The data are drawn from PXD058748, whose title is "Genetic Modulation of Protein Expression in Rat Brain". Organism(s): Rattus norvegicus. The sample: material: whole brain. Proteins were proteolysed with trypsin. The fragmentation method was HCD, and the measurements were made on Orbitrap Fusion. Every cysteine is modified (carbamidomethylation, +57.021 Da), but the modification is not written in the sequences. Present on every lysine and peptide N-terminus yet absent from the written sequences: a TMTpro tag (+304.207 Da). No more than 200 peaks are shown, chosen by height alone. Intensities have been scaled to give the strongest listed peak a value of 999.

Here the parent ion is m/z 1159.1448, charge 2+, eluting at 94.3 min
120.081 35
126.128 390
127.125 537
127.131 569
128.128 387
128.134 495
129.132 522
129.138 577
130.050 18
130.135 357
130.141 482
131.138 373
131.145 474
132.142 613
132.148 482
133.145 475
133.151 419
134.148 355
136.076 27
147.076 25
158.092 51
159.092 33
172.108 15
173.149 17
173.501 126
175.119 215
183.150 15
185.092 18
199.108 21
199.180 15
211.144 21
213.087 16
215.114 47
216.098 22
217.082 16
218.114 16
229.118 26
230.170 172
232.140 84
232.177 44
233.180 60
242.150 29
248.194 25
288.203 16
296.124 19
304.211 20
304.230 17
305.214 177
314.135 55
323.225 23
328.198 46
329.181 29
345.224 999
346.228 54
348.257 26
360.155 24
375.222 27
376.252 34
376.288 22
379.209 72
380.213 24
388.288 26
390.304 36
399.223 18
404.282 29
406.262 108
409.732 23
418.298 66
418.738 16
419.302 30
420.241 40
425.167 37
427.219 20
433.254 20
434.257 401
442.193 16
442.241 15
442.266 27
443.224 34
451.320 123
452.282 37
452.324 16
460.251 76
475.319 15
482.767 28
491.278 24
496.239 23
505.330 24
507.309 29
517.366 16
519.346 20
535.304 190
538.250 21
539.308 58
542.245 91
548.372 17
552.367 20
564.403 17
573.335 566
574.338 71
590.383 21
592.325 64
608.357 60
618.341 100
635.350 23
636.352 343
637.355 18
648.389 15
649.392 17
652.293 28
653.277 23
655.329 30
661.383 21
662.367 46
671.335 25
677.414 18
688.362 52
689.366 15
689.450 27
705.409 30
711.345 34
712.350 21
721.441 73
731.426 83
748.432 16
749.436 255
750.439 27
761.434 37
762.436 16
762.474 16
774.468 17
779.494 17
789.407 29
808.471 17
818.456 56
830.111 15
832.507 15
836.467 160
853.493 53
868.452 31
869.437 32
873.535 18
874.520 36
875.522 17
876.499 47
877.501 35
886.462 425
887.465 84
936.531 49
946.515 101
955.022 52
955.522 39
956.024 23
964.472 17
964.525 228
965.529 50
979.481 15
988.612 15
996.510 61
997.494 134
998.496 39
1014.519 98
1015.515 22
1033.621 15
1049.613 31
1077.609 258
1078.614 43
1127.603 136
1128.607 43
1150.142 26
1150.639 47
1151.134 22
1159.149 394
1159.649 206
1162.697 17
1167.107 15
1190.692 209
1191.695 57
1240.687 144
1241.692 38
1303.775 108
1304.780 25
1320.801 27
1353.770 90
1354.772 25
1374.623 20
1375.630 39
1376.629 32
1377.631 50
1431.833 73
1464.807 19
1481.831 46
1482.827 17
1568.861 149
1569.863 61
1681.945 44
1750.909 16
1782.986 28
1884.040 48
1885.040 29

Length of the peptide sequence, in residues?
The peptide has 18 residues.

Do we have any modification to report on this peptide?
The answer is no.

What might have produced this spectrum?
ETTISQLLIQPTDLDIGR, almost certain, 99%

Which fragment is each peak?
126.128 is reporter, 127.125 is reporter, 127.131 is reporter, 128.128 is reporter, 128.134 is reporter, 129.132 is reporter, 129.138 is reporter, 130.135 is reporter, 130.141 is reporter, 131.138 is reporter, 131.145 is reporter, 132.142 is reporter, 132.148 is reporter, 133.145 is reporter, 133.151 is reporter, 134.148 is reporter, 158.092 is y1-NH3, 175.119 is y1, 199.108 is internal PT, 215.114 is y2-NH3, 216.098 is internal SQ, 217.082 is internal TD, 229.118 is internal DL, 232.140 is y2, 242.150 is internal QL, 296.124 is internal PTD-H2O, 305.214 is whole tag, 314.135 is internal PTD, 328.198 is y3-NH3, 329.181 is internal ISQ, 345.224 is y3, 346.228 is y3 isotope, 399.223 is internal LDIG, 406.262 is a1, 427.219 is internal PTDL, 434.257 is b1, 442.193 is internal QPTD, 442.241 is y4-H2O, 442.266 is internal ISQL, 443.224 is y4-NH3, 452.282 is internal LIQP, 460.251 is y4, 507.309 is a2, 535.304 is b2, 542.245 is internal PTDLD, 573.335 is y5, 574.338 is y5 isotope, 608.357 is a3, 618.341 is b3-H2O, 636.352 is b3, 637.355 is b3 isotope, 655.329 is internal PTDLDI, 671.335 is y6-NH3, 688.362 is y6, 689.366 is y6 isotope, 721.441 is a4, 731.426 is b4-H2O, 749.436 is b4, 750.439 is b4 isotope, 789.407 is y7, 808.471 is a5, 818.456 is b5-H2O, 836.467 is b5, 868.452 is y8-H2O, 869.437 is y8-NH3, 886.462 is y8, 887.465 is y8 isotope, 936.531 is a6, 946.515 is b6-H2O, 964.525 is b6, 965.529 is b6 isotope, 996.510 is y9-H2O, 997.494 is y9-NH3, 998.496 is y9-NH3 isotope, 1014.519 is y9, 1015.515 is y9 isotope, 1049.613 is a7, 1077.609 is b7, 1078.614 is b7 isotope, 1127.603 is y10, 1128.607 is y10 isotope, 1150.142 is parent-H2O++, 1150.639 is parent-NH3++, 1151.134 is parent-NH3++ isotope, 1159.149 is parent++, 1159.649 is parent++ isotope, 1162.697 is a8, 1190.692 is b8, 1191.695 is b8 isotope, 1240.687 is y11, 1241.692 is y11 isotope, 1303.775 is b9, 1304.780 is b9 isotope, 1353.770 is y12, 1354.772 is y12 isotope, 1431.833 is b10, 1464.807 is y13-NH3, 1481.831 is y13, 1482.827 is y13 isotope, 1568.861 is y14, 1569.863 is y14 isotope, 1681.945 is y15, 1782.986 is y16, 1884.040 is y17, 1885.040 is y17 isotope

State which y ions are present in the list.
y1, y2, y3, y4, y5, y6, y7, y8, y9, y10, y11, y12, y13, y14, y15, y16 and y17.

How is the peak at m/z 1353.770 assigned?
The signal at m/z 1353.770 is annotated y12: the last 12 residues (LLIQPTDLDIGR), charge 1+.